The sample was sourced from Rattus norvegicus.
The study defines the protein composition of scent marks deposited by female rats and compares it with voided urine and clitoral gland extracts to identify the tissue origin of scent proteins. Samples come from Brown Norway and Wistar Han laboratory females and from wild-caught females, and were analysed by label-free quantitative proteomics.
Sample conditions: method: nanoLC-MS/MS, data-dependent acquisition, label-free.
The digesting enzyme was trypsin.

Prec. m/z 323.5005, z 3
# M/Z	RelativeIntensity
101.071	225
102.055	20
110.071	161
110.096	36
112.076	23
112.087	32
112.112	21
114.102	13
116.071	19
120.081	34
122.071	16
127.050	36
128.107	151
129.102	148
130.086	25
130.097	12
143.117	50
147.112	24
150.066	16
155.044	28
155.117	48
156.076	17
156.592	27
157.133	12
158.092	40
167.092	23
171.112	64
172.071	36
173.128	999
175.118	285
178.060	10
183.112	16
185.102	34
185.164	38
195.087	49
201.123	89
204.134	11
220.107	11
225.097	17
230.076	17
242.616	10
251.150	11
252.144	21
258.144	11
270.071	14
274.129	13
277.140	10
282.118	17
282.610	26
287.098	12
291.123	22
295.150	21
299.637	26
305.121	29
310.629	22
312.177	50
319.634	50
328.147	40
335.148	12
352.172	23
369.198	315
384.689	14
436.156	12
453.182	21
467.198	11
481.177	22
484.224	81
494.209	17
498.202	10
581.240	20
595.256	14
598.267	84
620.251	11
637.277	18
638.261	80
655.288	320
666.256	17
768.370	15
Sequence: TVLGNDGHR
Confidence: 99%
PTMs: none; Elemental formula: C39H65N15O14; Error: -4.0 ppm; Matched intensity: 70%; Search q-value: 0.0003; Neutral mass: 967.480 Da; Order taken from the database: T1-V2
What each peak is: immonium H 110.071; immonium R-NH3 112.087; int(LG-CO) 143.117; y(2)(2+) 156.592; y(1)-NH3 158.092; int(GH-CO) 167.092; int(LG) 171.112; int(GN) 172.071; a(2) 173.128; y(1) 175.118; b(2)-H2O 183.112; y(3)(2+) 185.102; int(GH) 195.087; b(2) 201.123; int(ND) 230.076; y(4)(2+) 242.616; int(GND) 287.098; y(5)-NH3(2+) 291.123; y(2)-NH3 295.150; y(5)(2+) 299.637; y(2) 312.177; y(6)-NH3(2+) 319.634; y(6)(2+) 328.147; y(3)-NH3 352.172; y(3) 369.198; y(7)(2+) 384.689; y(4)-NH3 467.198; y(4) 484.224; y(5)-NH3 581.240; y(5) 598.267; y(6)-H2O 637.277; y(6)-NH3 638.261; y(6) 655.288; y(7) 768.370